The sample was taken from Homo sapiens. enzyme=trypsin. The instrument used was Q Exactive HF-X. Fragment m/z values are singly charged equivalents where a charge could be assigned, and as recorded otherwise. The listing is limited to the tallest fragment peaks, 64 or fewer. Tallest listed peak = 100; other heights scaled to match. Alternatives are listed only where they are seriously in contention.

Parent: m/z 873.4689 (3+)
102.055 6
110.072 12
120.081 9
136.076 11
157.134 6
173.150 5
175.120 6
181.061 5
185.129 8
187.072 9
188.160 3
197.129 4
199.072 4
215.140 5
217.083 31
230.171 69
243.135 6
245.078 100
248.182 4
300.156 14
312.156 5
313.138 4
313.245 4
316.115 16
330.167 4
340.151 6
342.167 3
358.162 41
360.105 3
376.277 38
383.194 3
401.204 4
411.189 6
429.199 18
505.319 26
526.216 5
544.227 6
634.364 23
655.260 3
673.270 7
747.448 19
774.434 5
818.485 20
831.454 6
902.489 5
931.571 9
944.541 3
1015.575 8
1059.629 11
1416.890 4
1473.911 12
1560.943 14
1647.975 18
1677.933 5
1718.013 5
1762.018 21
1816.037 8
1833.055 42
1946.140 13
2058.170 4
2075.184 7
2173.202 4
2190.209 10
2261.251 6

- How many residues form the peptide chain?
  Length: 21 residues.

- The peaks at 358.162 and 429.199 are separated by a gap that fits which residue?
  Between the peaks lies a gap of 71.037, matching alanine (A), for which the residue mass is 71.037.

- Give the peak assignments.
  - 376.277: y1 +K[+229.1629]
- 505.319: y2 +E
- 634.364: y3 +E
- 747.448: y4 +L
- 818.485: y5 +A
- 931.571: y6 +L
- 1059.629: y8 +GA
- 1416.890: y9 +K[+229.1629]
- 1473.911: y10 +G
- 1560.943: y11 +S
- 1647.975: y12 +S
- 1762.018: y13 +N
- 1833.055: y14 +A
- 1946.140: y15 +I
- 2075.184: y16 +E
- 2190.209: y17 +D
- 2261.251: y18 +A
- 245.078: b2 +DE
- 358.162: b3 +L
- 429.199: b4 +A
- 544.227: b5 +D
- 673.270: b6 +E
- 1816.037: y14-NH3
- 2058.170: y16-NH3
- 2173.202: y17-NH3
- 340.151: b3-H2O
- 411.189: b4-H2O
- 526.216: b5-H2O
- 655.260: b6-H2O
- 217.083: a2
- 330.167: a3
- 401.204: a4
- 157.134: int. LA-CO
- 185.129: int. LA
- 187.072: int. AD
- 215.140: int. EL-CO
- 243.135: int. EL
- 300.156: int. LAD
- 316.115: int. ADE
- 102.055: immonium E
- 230.171: intact tag

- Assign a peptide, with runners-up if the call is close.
  DELADEIANSSGK[+229.1629]GALALEEK[+229.1629]
Reliability: secure, 99%
Could also be: -